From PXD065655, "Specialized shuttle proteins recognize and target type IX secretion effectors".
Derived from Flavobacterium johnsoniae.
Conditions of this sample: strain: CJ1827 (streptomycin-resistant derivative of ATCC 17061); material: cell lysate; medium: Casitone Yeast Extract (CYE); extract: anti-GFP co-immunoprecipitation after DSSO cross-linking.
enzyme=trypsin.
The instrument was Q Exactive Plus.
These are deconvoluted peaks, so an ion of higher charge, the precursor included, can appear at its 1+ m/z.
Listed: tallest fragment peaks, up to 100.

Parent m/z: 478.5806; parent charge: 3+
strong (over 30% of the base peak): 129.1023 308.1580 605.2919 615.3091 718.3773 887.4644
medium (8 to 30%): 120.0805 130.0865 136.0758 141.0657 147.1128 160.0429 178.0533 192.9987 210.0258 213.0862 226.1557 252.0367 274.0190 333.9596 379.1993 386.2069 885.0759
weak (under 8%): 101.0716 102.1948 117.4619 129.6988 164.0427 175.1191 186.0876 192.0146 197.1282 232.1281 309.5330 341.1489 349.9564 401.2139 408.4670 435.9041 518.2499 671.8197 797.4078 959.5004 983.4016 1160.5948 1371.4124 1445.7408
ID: KPYSELTPDQQK [99%]
Modified residues: none; Calculated mass: 1432.7198 Da; Precursor mass error: +0.1 ppm; Cleavages seen: 5 of 11; Measured neutral mass: 1432.720 Da; Stretches of unproven order: K1-P2, Y3-E5, P8-Q11
Interpreted peaks: 101.0716 [immonium Q] | 129.1023 [y1-H2O] | 130.0865 [y1-NH3] | 136.0758 [immonium Y] | 147.1128 [y1] | 213.0862 [internal PD] | 226.1557 [b2] | 308.1580 [y5²⁺] | 386.2069 [y3-NH3] | 401.2139 [b7-H2O²⁺] | 605.2919 [b5] | 615.3091 [y5] | 718.3773 [b6]